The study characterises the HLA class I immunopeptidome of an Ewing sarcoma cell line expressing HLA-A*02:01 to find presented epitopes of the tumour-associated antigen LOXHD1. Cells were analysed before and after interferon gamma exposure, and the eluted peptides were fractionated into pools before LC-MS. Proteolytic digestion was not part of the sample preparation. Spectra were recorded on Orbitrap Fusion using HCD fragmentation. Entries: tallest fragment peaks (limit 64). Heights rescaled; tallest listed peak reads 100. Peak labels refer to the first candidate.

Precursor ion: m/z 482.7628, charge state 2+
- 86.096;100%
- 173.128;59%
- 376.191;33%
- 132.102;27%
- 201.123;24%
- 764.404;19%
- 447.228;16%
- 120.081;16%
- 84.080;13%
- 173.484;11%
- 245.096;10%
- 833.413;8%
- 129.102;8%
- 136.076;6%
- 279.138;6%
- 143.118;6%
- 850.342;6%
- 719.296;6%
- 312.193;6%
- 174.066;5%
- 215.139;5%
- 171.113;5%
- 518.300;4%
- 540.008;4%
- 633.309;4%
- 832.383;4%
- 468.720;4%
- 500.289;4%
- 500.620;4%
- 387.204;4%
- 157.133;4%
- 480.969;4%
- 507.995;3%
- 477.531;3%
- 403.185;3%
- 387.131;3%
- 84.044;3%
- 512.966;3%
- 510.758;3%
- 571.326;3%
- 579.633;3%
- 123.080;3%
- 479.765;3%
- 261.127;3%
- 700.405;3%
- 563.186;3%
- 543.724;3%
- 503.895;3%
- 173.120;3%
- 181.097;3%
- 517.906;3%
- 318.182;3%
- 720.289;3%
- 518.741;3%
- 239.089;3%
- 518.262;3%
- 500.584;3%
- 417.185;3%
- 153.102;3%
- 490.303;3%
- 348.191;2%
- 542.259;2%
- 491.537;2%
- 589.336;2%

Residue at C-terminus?
L/I, leucine or isoleucine.

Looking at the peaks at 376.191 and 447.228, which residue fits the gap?
The spacing comes out at 71.037. That corresponds to alanine (A), residue mass 71.037.

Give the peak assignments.
132.102,y1
279.138,y2
376.191,y3
447.228,y4
764.404,y7
201.123,b2
348.191,b3
518.300,b5
589.336,b6
215.139,y2-CH4SO
261.127,y2-H2O
312.193,y3-CH4SO
700.405,y7-CH4SO
387.204,b4-H2O
500.289,b5-H2O
571.326,b6-H2O
173.128,a2
490.303,a5
143.118,int(GL-CO)
171.113,int(GL)
245.096,int(PM[Oxidation])
318.182,int(IFG)
86.096,imm. L/I
120.081,imm. F

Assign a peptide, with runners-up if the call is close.
SIFGLAPM[Oxidation]L
Match probability: 0.99

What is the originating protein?
Alkaline phosphatase, tissue-nonspecific isozyme (ALPL, P05186), residues 394 to 402.

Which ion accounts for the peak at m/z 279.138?
m/z 279.138 = y2; the last 2 residues (ML), charge 1+.

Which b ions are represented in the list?
b2, b3, b5 and b6.

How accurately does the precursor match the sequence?
The theoretical value, m/z 482.7622, yields a relative error of +1.1 ppm.